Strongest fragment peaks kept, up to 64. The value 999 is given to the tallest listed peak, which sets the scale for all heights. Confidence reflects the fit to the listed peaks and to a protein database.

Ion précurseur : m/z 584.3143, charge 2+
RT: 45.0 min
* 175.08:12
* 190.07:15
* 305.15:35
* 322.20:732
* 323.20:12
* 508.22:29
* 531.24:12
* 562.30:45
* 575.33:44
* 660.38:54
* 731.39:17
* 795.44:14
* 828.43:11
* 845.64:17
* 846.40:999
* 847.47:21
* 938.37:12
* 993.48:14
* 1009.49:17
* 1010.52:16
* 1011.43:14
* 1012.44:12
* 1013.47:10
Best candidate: (tmt)-SLTEADFR
How sure: 99%
Competing matches: none found
Modifications: a TMT 6/10/11-plex tag on the N-terminus; Chemical formula: C48[13C]4H83N12[15N]O17; Calculated mass: 1166.6134 Da; Intensity explained: 91%; Cleavages seen: 4 of 7; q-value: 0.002; Peptide ends: one end was not made by the enzyme
Assigned peaks: 175.08 -> y1 | 322.20 -> y2 | 508.22 -> y4 | 660.38 -> b4 | 731.39 -> b5 | 846.40 -> b6 | 993.48 -> b7 | 305.15 -> y2-17 | 828.43 -> b6-18 | 575.33 -> p-18^2 | 847.47 -> b6+i

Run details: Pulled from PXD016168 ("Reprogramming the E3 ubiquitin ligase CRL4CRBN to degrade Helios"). The sample material stems from Homo sapiens. Experimental condition: run type: fraction series; strain: Jurkat; material: cells; health: T-cell acute lymphoblastic leukemia cell line; time: 4 hours; tmt channels: vehicle (DMSO) x3, ALV1 1 µM, ALV2 1 µM; fraction: 5. Peptides were generated by digestion with trypsin. Setup: Orbitrap Fusion Lumos, CID. Low-resolution MS/MS; allow 0.5 m/z on fragment masses.